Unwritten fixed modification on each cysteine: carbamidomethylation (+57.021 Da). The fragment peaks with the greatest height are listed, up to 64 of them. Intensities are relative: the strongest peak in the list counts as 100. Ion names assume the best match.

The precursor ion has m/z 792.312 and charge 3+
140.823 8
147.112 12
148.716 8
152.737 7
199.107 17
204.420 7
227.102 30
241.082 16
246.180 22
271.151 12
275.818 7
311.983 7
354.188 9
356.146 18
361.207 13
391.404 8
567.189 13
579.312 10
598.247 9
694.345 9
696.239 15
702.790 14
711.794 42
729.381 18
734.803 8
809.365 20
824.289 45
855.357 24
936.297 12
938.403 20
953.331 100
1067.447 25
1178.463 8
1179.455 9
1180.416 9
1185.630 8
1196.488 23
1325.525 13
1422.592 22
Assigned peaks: 147.112 is y1, 199.107 is int(EP-CO), 227.102 is int(EP), 246.180 is y2, 271.151 is b2, 354.188 is b3-H3PO4, 356.146 is int(EPE), 361.207 is y3, 567.189 is b4, 579.312 is y5, 598.247 is b5-H3PO4, 694.345 is y6, 696.239 is b5, 702.790 is y12-H2O(2+), 711.794 is y12(2+), 809.365 is y7, 824.289 is b6, 855.357 is b7-H3PO4, 936.297 is b7-NH3, 938.403 is y8, 953.331 is b7, 1067.447 is y9, 1178.463 is y10-H2O, 1179.455 is y10-NH3, 1196.488 is y10, 1325.525 is y11, 1422.592 is y12
Ranked matches:
- RNT(+79.97)DEQEPEEEEDDAFDVK | almost certain, 98%
Chemical formula: C93H140N25O46P | Monoisotopic mass: 2373.9122 Da | Cleavages seen: 15 of 18 | From protein: LIM zinc-binding domain-containing protein (tag-273, A0A061AD47) | Position in protein: 636-654 | Organism: Caenorhabditis elegans | Residues the ladder does not order: R1-N2, T3-D4, A15-F16

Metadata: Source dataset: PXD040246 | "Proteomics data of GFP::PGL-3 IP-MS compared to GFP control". The sample was taken from Caenorhabditis elegans. Recorded for this sample: material: embryos; treatment: heat stress (26 °C); extract: GFP-Trap immunoprecipitation. For digestion, trypsin was used. Instrument used: Orbitrap Exploris 480. Fragmentation used: HCD.